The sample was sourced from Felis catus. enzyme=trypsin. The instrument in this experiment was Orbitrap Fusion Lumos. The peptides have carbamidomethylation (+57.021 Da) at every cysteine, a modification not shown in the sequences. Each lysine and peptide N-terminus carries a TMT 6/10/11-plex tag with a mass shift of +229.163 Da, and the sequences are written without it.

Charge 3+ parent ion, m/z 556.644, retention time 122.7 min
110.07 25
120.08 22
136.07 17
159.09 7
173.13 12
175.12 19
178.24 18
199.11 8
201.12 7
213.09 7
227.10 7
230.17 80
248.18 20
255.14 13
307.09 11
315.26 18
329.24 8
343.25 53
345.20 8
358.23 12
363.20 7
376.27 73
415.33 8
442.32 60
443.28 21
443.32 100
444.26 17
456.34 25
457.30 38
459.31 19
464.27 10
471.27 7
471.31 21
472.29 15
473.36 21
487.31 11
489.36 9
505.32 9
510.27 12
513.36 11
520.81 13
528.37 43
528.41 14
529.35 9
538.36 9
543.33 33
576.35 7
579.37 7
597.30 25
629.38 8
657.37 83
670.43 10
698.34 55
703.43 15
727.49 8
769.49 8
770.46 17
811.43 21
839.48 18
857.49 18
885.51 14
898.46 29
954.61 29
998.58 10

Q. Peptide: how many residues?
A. A total of 13 residues.

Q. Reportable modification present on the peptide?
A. No, none to report.

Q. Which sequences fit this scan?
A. EIANISITSFSTR
Chance of being right: 95%

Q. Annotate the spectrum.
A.
mz,ion
175.12,y1
363.20,y3
510.27,y4
597.30,y5
698.34,y6
811.43,y7
898.46,y8
472.29,b2
543.33,b3
657.37,b4
770.46,b5
857.49,b6
839.48,b6-H2O
629.38,a4
120.08,imm. F
230.17,intact tag

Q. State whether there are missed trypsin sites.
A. No site was missed.

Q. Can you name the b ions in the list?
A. b2, b3, b4, b5 and b6.

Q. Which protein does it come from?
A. NIF3-like protein 1 (NIF3L1, A0ABI7ZZB8), residues 187 to 199.

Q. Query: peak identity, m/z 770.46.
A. The peak at m/z 770.46 is b5: the first 5 residues (EIANI), charge 1+.